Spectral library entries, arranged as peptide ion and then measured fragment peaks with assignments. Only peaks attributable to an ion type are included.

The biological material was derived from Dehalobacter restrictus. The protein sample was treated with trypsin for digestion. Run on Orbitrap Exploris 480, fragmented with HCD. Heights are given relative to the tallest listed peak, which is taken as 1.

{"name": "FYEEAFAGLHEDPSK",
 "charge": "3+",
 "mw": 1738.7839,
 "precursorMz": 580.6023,
 "mz": [1171.57,1100.54,953.47,882.43,825.41,712.33,706.33,586.29,575.27,550.77,477.24,446.22,422.16,382.14,331.20,330.13,312.12,311.14,293.11,283.14,265.12,259.09,241.08,234.15,231.10,219.11,191.12,147.11,136.08,130.09,129.10,120.08,110.07],
 "intensity": [0.07,0.08,0.19,0.19,0.04,0.14,0.03,0.04,0.06,0.06,0.05,0.04,0.04,0.10,0.39,0.07,0.05,0.10,0.08,0.57,0.08,0.09,0.05,0.08,0.06,0.03,0.04,0.09,0.64,0.04,0.06,1.00,0.07],
 "ion": ["y11","y10","y9","y8","y7","y6","y13-18^2","y11^2","y5","y10^2","y9^2","y4","internal YEE","internal HED","y3","internal EEA","internal EEA-18","b2","internal YE","a2","internal YE-28","internal EE","internal EE-18","y2","internal EE-28","internal AF","internal AF-28","y1","imm. Y","y1-17","y1-18","imm. F","imm. H"]}
Certainty: 99%

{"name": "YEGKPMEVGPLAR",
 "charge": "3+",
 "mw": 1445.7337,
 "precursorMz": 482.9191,
 "mz": [969.52,872.46,835.37,741.42,633.33,612.38,513.31,485.26,456.29,359.24,358.14,293.11,265.12,246.16,229.10,228.65,201.11,186.12,175.12,136.08],
 "intensity": [0.40,0.09,0.07,0.18,0.06,0.21,0.50,0.15,0.23,0.09,0.11,0.08,0.24,0.05,0.08,0.11,0.07,0.14,0.10,1.00],
 "ion": ["y9","y8","b7","y7","y12-18^2","y6","y5","y9^2","y4","y3","internal PME","b2","a2","y2","internal PM","y4^2","internal PM-28","internal GK","y1","imm. Y"]}
Certainty: 99%

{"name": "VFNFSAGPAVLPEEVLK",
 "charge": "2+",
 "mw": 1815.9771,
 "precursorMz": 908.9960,
 "mz": [1456.80,1309.73,1222.70,1151.67,1094.64,926.55,827.49,714.40,648.31,568.30,508.26,488.31,480.26,455.21,409.19,361.19,359.27,356.15,349.15,331.14,268.17,262.12,260.20,247.14,234.12,219.15,147.11,120.08],
 "intensity": [0.06,0.28,0.26,0.58,0.48,0.11,0.39,1.00,0.05,0.18,0.06,0.08,0.08,0.18,0.07,0.41,0.05,0.12,0.07,0.11,0.06,0.37,0.06,0.26,0.20,0.24,0.05,0.25],
 "ion": ["y14","y13","y12","y11","y10","y8","y7","y6","b6-18","internal PEEVL","b4","y4","a4","internal PEEV","internal FNF","b3","y3","internal PEE","internal NFS","internal NFS-18","internal PAV","internal FN","y2","b2","internal FN-28","a2","y1","imm. F"]}
Certainty: 99%

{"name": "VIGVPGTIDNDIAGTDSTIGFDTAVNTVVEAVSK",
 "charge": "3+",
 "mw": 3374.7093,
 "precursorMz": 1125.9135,
 "mz": [1649.88,1536.79,1479.78,1332.70,1265.67,1217.67,1194.64,1116.63,1081.56,1045.59,946.52,832.48,737.46,731.43,632.36,624.37,533.29,484.24,404.25,369.25,345.14,341.25,333.21,270.18,234.15,213.16,185.16,129.10,120.08],
 "intensity": [0.09,0.59,0.16,0.34,0.18,0.29,0.20,0.31,0.14,0.52,0.54,0.14,0.09,0.16,0.36,0.08,0.35,0.16,0.24,0.54,0.11,0.78,0.13,1.00,0.45,0.45,0.33,0.15,0.15],
 "ion": ["y16","y15","y14","y13","b13","y12","b12","y11","b11","y10","y9","y8","b8","y7","y6","b7","y5","internal PGTID","y4","b4","internal AGTD","a4","y3","b3","y2","b2","a2","y1-18","imm. F"]}
Certainty: 99%